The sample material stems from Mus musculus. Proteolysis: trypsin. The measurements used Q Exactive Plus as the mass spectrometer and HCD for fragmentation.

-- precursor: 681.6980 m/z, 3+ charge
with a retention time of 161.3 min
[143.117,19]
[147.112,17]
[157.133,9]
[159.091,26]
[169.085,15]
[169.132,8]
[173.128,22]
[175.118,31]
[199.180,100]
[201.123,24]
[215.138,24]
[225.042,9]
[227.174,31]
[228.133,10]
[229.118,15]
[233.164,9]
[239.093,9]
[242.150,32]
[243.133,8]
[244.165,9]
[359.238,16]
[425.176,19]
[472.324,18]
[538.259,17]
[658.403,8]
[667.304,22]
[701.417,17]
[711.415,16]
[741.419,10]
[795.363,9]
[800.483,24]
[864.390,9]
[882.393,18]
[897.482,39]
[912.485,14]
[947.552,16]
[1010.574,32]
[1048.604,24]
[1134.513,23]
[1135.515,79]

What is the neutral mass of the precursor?
The m/z less the proton mass (1.00728), all multiplied by 3, is 2042.072 Da.

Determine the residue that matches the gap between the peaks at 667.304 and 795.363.
For a gap of 128.059, the match is glutamine (Q), with residue mass 128.059.

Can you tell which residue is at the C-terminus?
Lysine, symbol K.

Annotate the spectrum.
{"y1": 147.112, "y6": 701.417, "y7": 800.483, "y8": 947.552, "y9": 1048.604, "b4": 425.176, "b5": 538.259, "b6": 667.304, "b7": 795.363, "b8": 882.393, "b8-H2O": 864.390}

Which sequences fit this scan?
DTHALEQSLTFVQALIEK (99%)

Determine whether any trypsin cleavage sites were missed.
Count: 0.

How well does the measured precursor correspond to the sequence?
We calculate m/z 681.6967, so the error is +1.8 ppm.

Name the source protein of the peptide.
Metabotropic glutamate receptor 4 (Grm4, Q68EF4), residues 112 to 129.